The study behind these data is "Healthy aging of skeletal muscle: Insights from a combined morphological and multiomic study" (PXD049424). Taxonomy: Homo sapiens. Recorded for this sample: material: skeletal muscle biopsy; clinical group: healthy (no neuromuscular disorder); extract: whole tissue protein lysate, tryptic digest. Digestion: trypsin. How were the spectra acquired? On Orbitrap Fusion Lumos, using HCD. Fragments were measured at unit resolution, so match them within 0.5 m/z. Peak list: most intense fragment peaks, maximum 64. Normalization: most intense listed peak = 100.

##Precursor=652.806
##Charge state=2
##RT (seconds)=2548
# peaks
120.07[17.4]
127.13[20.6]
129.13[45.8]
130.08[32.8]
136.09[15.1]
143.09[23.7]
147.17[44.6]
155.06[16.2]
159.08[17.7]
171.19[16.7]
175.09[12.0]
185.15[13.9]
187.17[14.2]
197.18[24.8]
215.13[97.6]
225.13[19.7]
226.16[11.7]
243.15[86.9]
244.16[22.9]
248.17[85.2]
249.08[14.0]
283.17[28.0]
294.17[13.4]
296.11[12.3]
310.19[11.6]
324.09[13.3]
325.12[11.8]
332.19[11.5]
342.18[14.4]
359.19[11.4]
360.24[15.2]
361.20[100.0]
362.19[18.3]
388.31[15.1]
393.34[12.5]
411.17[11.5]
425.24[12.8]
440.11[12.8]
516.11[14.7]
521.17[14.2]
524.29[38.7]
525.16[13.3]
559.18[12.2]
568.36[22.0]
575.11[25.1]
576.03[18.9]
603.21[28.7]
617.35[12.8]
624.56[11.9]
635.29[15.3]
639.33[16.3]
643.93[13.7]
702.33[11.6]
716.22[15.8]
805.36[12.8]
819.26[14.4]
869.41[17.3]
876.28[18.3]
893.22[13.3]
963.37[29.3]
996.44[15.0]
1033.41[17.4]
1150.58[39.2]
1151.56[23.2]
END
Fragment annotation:
147.17  y1
248.17  y2
361.20  y3
524.29  y4
819.26  y7
876.28  y8
963.37  y9
243.15  b2
342.18  b3
129.13  y1-H2O
225.13  b2-H2O
324.09  b3-H2O
411.17  b4-H2O
215.13  a2
643.93  p-H2O++
136.09  Imm-Y
362.19  y3 isotope
525.16  y4 isotope
Suggested sequence: ELVSGGSC[Trioxidation]YITK
Confidence in the match: 0.85
Other candidates: another sequence or form (confidence 0.15)
Chemical formula: C54H89N13O22S
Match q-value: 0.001
Taxon: Homo sapiens
Order not fixed by the main ion series: E1-L2, G6-C8